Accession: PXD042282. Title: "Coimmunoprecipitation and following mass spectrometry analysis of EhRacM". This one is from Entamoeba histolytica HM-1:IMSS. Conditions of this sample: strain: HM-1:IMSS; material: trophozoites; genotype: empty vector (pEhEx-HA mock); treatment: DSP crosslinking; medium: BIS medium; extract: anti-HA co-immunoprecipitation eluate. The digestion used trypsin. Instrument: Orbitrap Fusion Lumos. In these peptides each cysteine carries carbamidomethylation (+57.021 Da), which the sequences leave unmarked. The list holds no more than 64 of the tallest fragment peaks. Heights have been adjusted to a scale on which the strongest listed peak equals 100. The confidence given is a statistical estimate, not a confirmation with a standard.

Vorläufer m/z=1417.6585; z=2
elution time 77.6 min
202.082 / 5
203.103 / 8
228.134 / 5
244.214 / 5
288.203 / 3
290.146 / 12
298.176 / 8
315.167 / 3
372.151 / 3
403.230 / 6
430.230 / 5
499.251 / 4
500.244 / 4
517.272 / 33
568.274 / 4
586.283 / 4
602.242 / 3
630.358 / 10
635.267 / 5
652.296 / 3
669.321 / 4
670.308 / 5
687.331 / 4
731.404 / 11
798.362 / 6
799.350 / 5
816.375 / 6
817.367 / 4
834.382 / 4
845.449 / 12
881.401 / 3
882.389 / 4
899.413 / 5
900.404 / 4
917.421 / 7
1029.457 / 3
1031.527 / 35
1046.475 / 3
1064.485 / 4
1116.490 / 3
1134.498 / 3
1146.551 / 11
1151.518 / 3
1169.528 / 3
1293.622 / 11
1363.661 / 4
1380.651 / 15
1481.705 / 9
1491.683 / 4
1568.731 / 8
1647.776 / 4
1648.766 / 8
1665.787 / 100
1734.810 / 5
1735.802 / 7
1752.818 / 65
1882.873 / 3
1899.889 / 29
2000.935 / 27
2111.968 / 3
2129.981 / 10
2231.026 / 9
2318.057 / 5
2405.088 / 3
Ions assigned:
290.146: y2
403.230: y3
517.272: y4
630.358: y5
731.404: y6
845.449: y7
1031.527: y8
1146.551: y9
1293.622: y10
1380.651: y11
1481.705: y12
1568.731: y13
1665.787: y14
1752.818: y15
1899.889: y16
2000.935: y17
2129.981: y18
2231.026: y19
2405.088: y21
203.103: b2
430.230: b4
834.382: b8
1169.528: b11
2318.057: b21
1647.776: y14-H2O
1648.766: y14-NH3
1734.810: y15-H2O
1735.802: y15-NH3
1882.873: y16-NH3
2111.968: y18-H2O
298.176: b3-H2O
499.251: b5-H2O
586.283: b6-H2O
687.331: b7-H2O
816.375: b8-H2O
917.421: b9-H2O
1064.485: b10-H2O
1151.518: b11-H2O
202.082: internal-NS
228.134: internal-LN
315.167: internal-LNS
635.267: internal-PSTSFD
Top candidate: TTLNSSTETFSPSTSFDWNTINIDR (confidence 0.99)
Molecular formula: C122H184N32O46; Calculated mass: 2833.3042 Da; Mass error: -0.6 ppm; Intensity explained: 86%; Protein: WD-repeat protein (EHI_198950, C4LWU1); Residues: 112-136; Residues the ladder does not order: L3-N4, D24-R25